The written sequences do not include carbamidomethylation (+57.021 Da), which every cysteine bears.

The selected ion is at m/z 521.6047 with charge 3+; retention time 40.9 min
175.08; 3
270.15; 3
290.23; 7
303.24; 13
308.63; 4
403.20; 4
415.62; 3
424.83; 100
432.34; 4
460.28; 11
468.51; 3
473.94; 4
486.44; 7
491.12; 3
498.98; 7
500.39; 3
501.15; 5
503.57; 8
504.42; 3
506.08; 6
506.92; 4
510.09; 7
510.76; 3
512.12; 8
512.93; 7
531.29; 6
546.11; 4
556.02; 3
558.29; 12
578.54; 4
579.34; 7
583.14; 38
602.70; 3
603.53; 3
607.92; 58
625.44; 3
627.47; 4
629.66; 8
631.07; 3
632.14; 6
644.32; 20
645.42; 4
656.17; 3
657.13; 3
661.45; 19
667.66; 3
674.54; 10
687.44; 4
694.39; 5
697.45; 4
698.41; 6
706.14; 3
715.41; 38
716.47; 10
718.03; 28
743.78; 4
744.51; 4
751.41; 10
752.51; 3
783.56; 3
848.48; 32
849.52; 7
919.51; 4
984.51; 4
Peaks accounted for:
mz,ion
175.08,y1 +R
303.24,y2 +K
432.34,y3 +E
579.34,y4 +F
694.39,y5 +D
751.41,y6 +G
848.48,y7 +P
424.83,y7++
919.51,y8 +A
460.28,y8++
661.45,y11++ +CEI
718.03,y12++ +L
531.29,b4
644.32,b5 +I
715.41,b6 +A
984.51,b9 +PGD
645.42,b5 isotope
716.47,b6 isotope
752.51,y6 isotope
849.52,y7 isotope
Possible peptides:
#1 KLCEIAPGDFEKR (0.50)
#2 KLCELAPGDFEKR (0.50)
These differ only by I and L, which have the same mass.
Neutral mass: 1561.792 Da

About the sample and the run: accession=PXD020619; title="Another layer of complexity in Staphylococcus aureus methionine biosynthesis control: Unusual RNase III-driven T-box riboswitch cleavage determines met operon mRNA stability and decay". Material from Staphylococcus aureus subsp. aureus str. Newman was analysed. Protease used: trypsin. Frag. method: CID. Fragment m/z values are accurate only to about 0.5.